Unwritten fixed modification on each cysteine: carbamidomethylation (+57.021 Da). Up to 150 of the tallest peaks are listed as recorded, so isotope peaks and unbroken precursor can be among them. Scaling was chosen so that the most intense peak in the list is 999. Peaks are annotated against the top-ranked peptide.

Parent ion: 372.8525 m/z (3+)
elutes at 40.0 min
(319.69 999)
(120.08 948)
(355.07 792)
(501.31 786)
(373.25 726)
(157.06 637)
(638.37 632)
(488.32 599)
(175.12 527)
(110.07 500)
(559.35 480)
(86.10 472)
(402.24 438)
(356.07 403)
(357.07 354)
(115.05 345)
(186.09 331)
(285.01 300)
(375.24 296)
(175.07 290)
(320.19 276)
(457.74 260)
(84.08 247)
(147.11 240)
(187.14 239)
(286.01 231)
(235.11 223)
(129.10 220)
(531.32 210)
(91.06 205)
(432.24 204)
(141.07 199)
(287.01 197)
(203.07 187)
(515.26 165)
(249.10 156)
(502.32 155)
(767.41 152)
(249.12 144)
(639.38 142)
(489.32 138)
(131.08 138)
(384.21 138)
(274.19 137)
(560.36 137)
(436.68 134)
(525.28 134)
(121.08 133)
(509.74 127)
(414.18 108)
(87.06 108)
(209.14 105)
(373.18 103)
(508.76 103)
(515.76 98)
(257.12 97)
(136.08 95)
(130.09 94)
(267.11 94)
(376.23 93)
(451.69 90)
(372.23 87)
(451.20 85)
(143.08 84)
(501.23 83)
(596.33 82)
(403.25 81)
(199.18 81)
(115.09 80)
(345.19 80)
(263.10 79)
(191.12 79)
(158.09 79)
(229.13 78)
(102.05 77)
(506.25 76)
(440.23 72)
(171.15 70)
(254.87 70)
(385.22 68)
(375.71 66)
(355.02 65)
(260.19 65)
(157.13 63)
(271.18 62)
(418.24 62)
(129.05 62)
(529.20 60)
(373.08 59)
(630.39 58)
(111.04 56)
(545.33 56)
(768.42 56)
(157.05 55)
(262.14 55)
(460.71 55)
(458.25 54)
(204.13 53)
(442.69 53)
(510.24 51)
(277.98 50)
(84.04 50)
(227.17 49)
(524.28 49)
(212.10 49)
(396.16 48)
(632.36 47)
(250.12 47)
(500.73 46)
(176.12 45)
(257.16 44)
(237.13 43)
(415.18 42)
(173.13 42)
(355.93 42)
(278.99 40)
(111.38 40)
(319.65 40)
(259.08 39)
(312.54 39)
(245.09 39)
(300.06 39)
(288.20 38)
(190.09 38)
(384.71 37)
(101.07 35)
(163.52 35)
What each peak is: y1 = 175.12, y2 = 274.19, y3 = 402.24, y4 = 501.31, y5 = 638.37, y5++ = 319.69, y6 = 767.41, y6++ = 384.21, y7++ = 457.74, y8++ = 515.26, b2 = 203.07, y1-NH3 = 158.09, y2-NH3 = 257.16, y8-H2O++ = 506.25, a2 = 175.07, int FEH-H2O = 396.16, int FEH = 414.18, int DFEH = 529.20, imm(E-H2O) = 84.04, imm(Q) = 101.07, imm(E) = 102.05, imm(H) = 110.07, imm(F) = 120.08, imm(F) isotope = 121.08, y1 isotope = 176.12, y5++ isotope = 320.19, y3 isotope = 403.25, int FEH isotope = 415.18, y7++ isotope = 458.25, y4 isotope = 502.32, y8++ isotope = 515.76, y5 isotope = 639.38
Top hit: SDFEHVQVR
Estimated probability: 0.99
Alternative assignments: none close
Mods: none
Chemical formula: C48H73N15O16
Theoretical neutral mass: 1115.5360 Da
Bonds covered: 8 of 8
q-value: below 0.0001
From protein: DNA ligase (ATP) (ligD, A0ABM5LVD2)
Order taken from the database: none
Looks chimeric with: GGAALSIR, charge 2, m/z 372.72; its peaks: b2 = 115.05, b3 = 186.09, b4 = 257.12, y2 = 288.20, y4 = 488.32, y5 = 559.35, y6 = 630.39

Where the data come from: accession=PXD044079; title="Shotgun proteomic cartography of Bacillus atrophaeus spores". Origin (species): Bacillus atrophaeus ATCC 9372. Sample conditions: strain: ATCC 9372; material: spores; extract: SDS-PAGE single band, trypsin digest. enzyme=trypsin. Instrument | Q Exactive HF.